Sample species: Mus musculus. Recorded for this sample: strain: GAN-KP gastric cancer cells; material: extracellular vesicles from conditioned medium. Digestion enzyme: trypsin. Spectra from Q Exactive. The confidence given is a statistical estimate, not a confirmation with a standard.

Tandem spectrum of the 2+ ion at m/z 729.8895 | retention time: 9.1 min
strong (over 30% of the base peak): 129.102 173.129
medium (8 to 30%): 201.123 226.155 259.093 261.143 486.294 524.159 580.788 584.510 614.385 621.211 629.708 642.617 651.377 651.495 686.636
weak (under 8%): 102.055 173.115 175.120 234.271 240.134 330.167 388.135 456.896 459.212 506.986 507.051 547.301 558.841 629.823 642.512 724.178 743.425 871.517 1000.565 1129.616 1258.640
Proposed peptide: SIEEEKEKPKLE (firm, 99%)
Chemical formula: C63H107N15O24
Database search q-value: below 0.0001
From protein: Androgen-induced gene 1 protein (Aig1, Q9D8B1)
Location: 227-238
Taxon: Mus musculus
Order taken from the database: S1-I2, P9-K10, L11-E12
Labelled peaks:
ion	m/z
y2	261.143
y4	486.294
y5	614.385
y6	743.425
y7	871.517
y8	1000.565
y9	1129.616
y10	1258.640
y10++	629.823
b2	201.123
b3	330.167
b4	459.212
a2	173.129
KP internal	226.155
EE internal	259.093
EEE internal	388.135
immonium E	102.055